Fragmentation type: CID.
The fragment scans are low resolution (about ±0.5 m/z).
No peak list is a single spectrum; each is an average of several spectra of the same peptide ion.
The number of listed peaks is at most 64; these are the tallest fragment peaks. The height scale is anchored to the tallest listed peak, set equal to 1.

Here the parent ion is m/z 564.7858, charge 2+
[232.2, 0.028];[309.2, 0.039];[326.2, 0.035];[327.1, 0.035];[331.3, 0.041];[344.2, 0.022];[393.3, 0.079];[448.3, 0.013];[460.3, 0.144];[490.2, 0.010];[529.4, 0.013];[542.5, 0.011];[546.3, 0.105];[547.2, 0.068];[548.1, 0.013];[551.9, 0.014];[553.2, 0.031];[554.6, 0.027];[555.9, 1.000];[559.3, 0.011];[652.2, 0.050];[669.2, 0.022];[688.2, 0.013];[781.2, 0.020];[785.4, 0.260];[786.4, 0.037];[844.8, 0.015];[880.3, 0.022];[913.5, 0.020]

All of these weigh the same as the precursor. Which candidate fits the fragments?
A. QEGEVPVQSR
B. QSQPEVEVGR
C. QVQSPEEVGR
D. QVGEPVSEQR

QSQPEVEVGR, labeled B. The matched b and y ions number 0 for A, 10 for B, 4 for C and 2 for D.

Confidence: 99%
Fragment matches:
232.2 y2
326.2 b3-H2O
331.3 y3
344.2 b3
393.3 y7²⁺
460.3 y4
553.2 b5-NH3
555.9 prec-H2O²⁺
652.2 b6-NH3
785.4 y7
786.4 y7+i
880.3 b8-NH3